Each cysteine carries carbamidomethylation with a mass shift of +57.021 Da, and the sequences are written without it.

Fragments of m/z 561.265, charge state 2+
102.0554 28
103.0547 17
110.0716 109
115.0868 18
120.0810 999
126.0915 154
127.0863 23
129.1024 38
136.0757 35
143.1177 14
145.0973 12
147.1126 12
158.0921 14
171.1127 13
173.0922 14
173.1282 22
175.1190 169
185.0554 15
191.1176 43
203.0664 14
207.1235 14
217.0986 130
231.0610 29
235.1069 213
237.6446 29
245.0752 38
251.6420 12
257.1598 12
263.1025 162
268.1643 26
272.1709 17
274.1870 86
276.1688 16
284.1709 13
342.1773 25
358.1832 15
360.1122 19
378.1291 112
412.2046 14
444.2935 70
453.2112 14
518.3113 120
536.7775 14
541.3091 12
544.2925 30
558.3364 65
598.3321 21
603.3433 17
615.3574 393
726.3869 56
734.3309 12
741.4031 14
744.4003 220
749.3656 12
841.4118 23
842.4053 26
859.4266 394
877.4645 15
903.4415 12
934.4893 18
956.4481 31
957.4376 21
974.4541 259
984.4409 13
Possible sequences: {"FDDEGNK[Acetyl]VR": 0.99}
Mods: acetylation on K7
Elemental formula: C47H72N14O18
Intensity explained: 79%
Taxon: Streptomyces coelicolor
Measured neutral mass: 1120.515 Da
Order not shown by the fragments: none
Matched peaks:
120.08: imm. F
859.43: y(7)+
615.36: y(5)+
974.45: y(8)+
744.40: y(6)+
235.11: a(2)+
175.12: y(1)+
263.10: b(2)+
126.09: imm. K(ac)-NH3
378.13: b(3)+
274.19: y(2)+
444.29: y(3)+
558.34: y(4)+
726.39: y(6)-H2O+
245.08: DE internal
956.45: y(8)-H2O+
231.06: DD internal
102.06: imm. E
842.41: y(7)-NH3+
342.18: GNK[Acetyl] internal
841.41: y(7)-H2O+
598.33: y(5)-NH3+
158.09: y(1)-NH3+
143.12: imm. K(ac)
203.07: DD-CO internal
541.31: y(4)-NH3+
257.16: y(2)-NH3+

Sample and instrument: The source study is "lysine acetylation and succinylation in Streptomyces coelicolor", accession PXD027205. Organism of origin: Streptomyces coelicolor. Mycelium from TSB with 50 mM glucose was lysed in urea buffer with deacetylase inhibitors, TCA-precipitated and trypsin-digested. Acetyl- or succinyl-lysine peptides were enriched with antibody beads and run by nanoLC-MS/MS, data-dependent top 20, on a Q Exactive Orbitrap. Recorded for this sample: strain: M145; material: mycelium cells; medium: TSB with 50 mM glucose; time: log phase, 2 days. Protein cleavage by trypsin. Mass spectrometer: Q Exactive HF-X. Fragmentation method: HCD.